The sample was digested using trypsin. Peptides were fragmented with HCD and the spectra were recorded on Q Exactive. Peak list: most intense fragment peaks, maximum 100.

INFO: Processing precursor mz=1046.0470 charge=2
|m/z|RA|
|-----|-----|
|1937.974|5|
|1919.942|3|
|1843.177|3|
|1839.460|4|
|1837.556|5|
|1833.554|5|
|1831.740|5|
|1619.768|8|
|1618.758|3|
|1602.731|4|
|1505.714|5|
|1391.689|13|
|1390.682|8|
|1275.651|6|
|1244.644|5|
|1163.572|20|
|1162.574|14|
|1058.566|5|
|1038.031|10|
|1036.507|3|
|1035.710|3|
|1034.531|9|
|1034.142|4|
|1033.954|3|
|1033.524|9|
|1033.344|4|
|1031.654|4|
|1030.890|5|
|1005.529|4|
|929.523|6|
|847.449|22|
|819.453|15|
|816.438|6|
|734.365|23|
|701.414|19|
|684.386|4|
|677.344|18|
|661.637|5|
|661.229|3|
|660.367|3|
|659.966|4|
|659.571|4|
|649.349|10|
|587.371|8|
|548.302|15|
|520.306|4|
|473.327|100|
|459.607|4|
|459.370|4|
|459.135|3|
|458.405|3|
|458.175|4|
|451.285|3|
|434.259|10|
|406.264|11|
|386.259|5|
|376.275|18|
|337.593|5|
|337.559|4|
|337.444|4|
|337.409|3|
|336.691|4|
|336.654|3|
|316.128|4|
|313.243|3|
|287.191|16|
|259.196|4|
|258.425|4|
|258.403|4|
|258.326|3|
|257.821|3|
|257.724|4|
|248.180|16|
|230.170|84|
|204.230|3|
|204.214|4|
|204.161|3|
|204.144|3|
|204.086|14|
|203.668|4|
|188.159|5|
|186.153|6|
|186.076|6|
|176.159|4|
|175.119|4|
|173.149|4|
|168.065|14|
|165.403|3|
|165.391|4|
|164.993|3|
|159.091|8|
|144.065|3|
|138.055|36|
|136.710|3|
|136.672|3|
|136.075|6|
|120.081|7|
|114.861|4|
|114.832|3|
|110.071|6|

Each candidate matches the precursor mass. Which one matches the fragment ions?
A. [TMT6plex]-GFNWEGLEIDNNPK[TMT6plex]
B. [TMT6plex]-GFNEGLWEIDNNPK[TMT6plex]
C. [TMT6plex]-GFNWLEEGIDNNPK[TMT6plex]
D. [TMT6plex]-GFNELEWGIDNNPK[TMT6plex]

Candidate B.

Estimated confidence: 99%
Annotated peaks:
* 376.275 = y1
* 473.327 = y2
* 587.371 = y3
* 701.414 = y4
* 816.438 = y5
* 929.523 = y6
* 1058.566 = y7
* 1244.644 = y8
* 287.191 = b1
* 434.259 = b2
* 548.302 = b3
* 677.344 = b4
* 734.365 = b5
* 847.449 = b6
* 1033.524 = b7
* 1162.574 = b8
* 1275.651 = b9
* 1390.682 = b10
* 1618.758 = b12
* 684.386 = y4-NH3
* 259.196 = a1
* 406.264 = a2
* 520.306 = a3
* 649.349 = a4
* 819.453 = a6
* 1005.529 = a7
* 316.128 = int WE
* 120.081 = F immonium
* 159.091 = W immonium
* 230.170 = whole tag
* 1034.531 = b7 iso1
* 1163.572 = b8 iso1
* 1391.689 = b10 iso1